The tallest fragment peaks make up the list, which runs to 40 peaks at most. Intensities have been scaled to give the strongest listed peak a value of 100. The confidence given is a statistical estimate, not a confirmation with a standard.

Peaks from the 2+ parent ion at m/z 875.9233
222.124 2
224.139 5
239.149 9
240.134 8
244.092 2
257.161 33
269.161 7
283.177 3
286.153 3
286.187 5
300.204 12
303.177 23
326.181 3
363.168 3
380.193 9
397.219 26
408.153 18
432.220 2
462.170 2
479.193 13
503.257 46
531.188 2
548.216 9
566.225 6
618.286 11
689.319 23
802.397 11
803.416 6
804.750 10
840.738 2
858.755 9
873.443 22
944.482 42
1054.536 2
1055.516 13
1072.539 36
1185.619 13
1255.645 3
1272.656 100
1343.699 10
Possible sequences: {"KQC[Trioxidation]ASLQAAIADAEQR": "strong"}
Modified residues: trioxidation on C3
Theoretical neutral mass: 1749.8316 Da
Precursor mass error: +0.3 ppm
Protein: Keratin, type II cytoskeletal 6C (KRT6C, P48668)
Protein positions: 400-415
Taxon: Homo sapiens
Neutral mass: 1749.832 Da
Assignments:
222.124 2 ?
224.139 5 ?
239.149 9 b2-H2O
240.134 8 b2-NH3
244.092 2 ?
257.161 33 b2
269.161 7 ?
283.177 3 ?
286.153 3 y2-NH3
286.187 5 ?
300.204 12 ?
303.177 23 y2
326.181 3 ?
363.168 3 ?
380.193 9 ?
397.219 26 ?
408.153 18 b3
432.220 2 y3
462.170 2 b4-NH3
479.193 13 b4
503.257 46 y4
531.188 2 ?
548.216 9 b5-H2O
566.225 6 b5
618.286 11 y5
689.319 23 y6
802.397 11 y7
803.416 6 ?
804.750 10 ?
840.738 2 ?
858.755 9 ?
873.443 22 y8
944.482 42 y9
1054.536 2 y10-H2O
1055.516 13 y10-NH3
1072.539 36 y10
1185.619 13 y11
1255.645 3 ?
1272.656 100 y12
1343.699 10 y13

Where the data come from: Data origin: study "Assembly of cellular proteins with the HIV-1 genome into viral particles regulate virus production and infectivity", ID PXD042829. The biological material was derived from Homo sapiens. Sample conditions: strain: SupT1; material: Flag immunoprecipitate from cell lysate. The proteins had been digested by trypsin. Mass spectrometer: Q Exactive. Charge deconvolution was applied to those fragments whose charge was readable.